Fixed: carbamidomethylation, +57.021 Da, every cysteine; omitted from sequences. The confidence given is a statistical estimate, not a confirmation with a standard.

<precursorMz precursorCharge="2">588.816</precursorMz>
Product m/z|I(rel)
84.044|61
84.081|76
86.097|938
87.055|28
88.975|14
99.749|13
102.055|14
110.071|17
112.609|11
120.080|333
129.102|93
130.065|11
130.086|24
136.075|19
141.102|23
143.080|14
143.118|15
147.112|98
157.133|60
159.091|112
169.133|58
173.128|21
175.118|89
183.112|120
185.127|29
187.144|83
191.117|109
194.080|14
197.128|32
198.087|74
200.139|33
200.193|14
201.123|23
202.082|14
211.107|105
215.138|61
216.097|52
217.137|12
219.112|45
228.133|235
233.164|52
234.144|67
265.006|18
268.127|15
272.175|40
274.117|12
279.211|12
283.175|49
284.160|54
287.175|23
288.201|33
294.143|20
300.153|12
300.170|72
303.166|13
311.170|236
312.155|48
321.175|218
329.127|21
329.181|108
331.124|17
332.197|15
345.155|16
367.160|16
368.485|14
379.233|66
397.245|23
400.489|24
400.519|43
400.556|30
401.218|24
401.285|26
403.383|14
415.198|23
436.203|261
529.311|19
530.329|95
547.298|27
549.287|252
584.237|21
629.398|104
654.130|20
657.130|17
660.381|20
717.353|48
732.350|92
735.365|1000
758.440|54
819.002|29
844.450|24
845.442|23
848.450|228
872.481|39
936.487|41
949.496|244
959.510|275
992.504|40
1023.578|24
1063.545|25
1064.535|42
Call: LNTIWLDSSK, 99%
Calculated mass: 1175.6186 Da | Bonds covered: 9 of 9 | Protein match: B41 domain-containing protein (A0A3Q0KHF0) | Location: 319-328 | Organism: Schistosoma mansoni | Observed mass: 1175.617 Da | Order taken from the database: none
Annotated peaks: y(1) 147.112 | y(2) 234.144 | y(3) 321.175 | y(4) 436.203 | y(5) 549.287 | y(6) 735.365 | y(7) 848.450 | y(8) 949.496 | y(9) 1063.545 | b(2) 228.133 | b(3) 329.181 | y(1)-H2O 129.102 | y(1)-NH3 130.086 | y(3)-H2O 303.166 | y(6)-H2O 717.353 | b(2)-NH3 211.107 | b(3)-H2O 311.170 | b(3)-NH3 312.155 | a(2) 200.139 | int(TI-CO) 187.144 | int(TI-H2O) 197.128 | int(NT-H2O) 198.087 | int(TI) 215.138 | int(NT) 216.097 | int(IW-CO) 272.175 | int(IW) 300.170 | int(TIW) 401.218 | int(WLD) 415.198 | imm(K-NH3) 84.081 | imm(L/I) 86.097 | imm(N) 87.055 | imm(W) 159.091

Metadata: The sample was prepared from Schistosoma mansoni. Sample conditions: material: esophageal fragment of adult worm; time: adult, 45 days after mouse infection. Protein cleavage by trypsin. The spectra were recorded on Q Exactive HF.